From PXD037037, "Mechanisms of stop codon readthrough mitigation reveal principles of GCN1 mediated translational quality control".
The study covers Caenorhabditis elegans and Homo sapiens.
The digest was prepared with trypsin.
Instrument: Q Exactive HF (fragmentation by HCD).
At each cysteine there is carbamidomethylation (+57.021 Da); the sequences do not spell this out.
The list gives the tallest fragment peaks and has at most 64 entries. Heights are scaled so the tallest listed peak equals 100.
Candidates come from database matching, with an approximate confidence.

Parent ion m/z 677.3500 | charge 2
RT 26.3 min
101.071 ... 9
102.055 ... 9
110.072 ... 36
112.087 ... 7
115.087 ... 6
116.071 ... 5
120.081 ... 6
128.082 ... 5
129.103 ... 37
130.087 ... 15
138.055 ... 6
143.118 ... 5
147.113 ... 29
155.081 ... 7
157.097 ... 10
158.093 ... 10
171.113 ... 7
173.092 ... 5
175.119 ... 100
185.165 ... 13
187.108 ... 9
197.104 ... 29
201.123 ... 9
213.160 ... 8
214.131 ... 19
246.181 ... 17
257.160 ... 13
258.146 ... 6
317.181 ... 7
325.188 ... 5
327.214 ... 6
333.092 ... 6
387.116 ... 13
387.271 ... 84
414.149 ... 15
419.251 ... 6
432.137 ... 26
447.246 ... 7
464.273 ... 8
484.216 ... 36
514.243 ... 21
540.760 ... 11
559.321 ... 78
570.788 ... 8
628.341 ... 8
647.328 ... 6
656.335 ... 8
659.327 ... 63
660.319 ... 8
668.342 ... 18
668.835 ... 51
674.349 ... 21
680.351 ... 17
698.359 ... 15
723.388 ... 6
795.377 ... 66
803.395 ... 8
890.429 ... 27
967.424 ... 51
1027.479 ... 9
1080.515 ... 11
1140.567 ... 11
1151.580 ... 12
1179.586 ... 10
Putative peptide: GRLHSEN[+0.9840]GDLVR - 99%
PTMs: deamidation on N7
Calculated monoisotopic mass: 1352.6797 Da
Share of listed intensity explained: 69%
Bonds covered: 9 of 11
Protein match: Myosin-4 (unc-54, P02566)
Taxon: Caenorhabditis elegans
Neutral mass: 1352.685 Da
Residues whose order the peaks leave open: G1-R2, G8-D9
Peak assignments:
- 102.055: imm E
- 110.072: imm H
- 112.087: imm R-17
- 158.093: y1-17
- 175.119: y1
- 185.165: LV-28 internal
- 197.104: b2-17
- 213.160: LV internal
- 214.131: b2
- 257.160: y2-17
- 327.214: b3
- 387.271: y3
- 447.246: b4-17
- 464.273: b4
- 484.216: b9^2
- 514.243: y9^2
- 540.760: b10^2
- 559.321: y5
- 570.788: y10^2
- 656.335: y6-18
- 668.342: prec-18^2
- 668.835: prec-17^2
- 674.349: y6
- 680.351: b6
- 795.377: b7
- 803.395: y7
- 890.429: y8
- 967.424: b9
- 1027.479: y9
- 1080.515: b10
- 1140.567: y10
- 1151.580: a11
- 1179.586: b11